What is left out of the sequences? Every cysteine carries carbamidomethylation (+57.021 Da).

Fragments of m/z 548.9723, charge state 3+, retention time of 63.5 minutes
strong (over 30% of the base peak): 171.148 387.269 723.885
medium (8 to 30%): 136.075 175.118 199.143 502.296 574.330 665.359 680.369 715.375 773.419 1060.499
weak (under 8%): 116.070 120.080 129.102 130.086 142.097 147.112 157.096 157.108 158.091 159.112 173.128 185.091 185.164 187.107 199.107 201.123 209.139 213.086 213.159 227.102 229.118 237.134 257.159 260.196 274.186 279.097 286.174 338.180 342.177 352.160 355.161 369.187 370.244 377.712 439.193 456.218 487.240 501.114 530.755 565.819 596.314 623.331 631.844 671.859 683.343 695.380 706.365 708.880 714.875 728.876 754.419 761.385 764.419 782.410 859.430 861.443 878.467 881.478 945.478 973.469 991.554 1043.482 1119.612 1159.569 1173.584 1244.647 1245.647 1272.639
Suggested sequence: VVSPDRLNVYDIVR
Confidence: 0.99
Elemental formula: C73H121N21O22
Theoretical neutral mass: 1643.8995 Da
Precursor error: -2.7 ppm
Cleavages seen: 13 of 13
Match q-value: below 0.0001
Protein: Large ribosomal subunit protein uL4 (rplD, A0A0K2G9L7)
Protein positions: 175-188
Residues the ladder does not order: none
Peak assignments:
mz,ion
723.885,y12++
171.148,a2
387.269,y3
199.143,b2
680.369,y11++
175.118,y1
574.330,y9++
773.419,y13++
665.359,y5
502.296,y4
136.075,imm(Y)
715.375,y12-NH3++
257.159,y2-NH3
764.419,y6
991.554,y8
878.467,y7
671.859,y11-NH3++
631.844,y10++
187.107,VS internal
274.186,y2
1245.647,y10-NH3
623.331,y10-NH3++
286.174,b3
714.875,y12-H2O++
158.091,y1-NH3
456.218,SPDR internal
157.096,SP-CO internal
159.112,VS-CO internal
185.091,SP internal
565.819,y9-NH3++
213.159,IV internal
185.164,IV-CO internal
861.443,y7-NH3
881.478,b8
370.244,y3-NH3
279.097,YD internal
695.380,PDRLNV internal
596.314,PDRLN internal
229.118,DI internal
369.187,PDR internal
213.086,PD internal
201.123,DI-CO internal
157.108,y1-H2O

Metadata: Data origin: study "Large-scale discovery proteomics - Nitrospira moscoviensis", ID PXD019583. Organism of origin: Nitrospira moscoviensis. The sample: run type: fraction series; strain: M-1; genome: NZ_CP011801.1; material: cells; medium: NOB mineral salts medium with nitrite; setting: membrane bioreactor, steady state; extract: soluble protein fraction, high pH reversed-phase fractionated; fraction: high pH fraction 6. The digest was prepared with trypsin. Instrument = Q Exactive.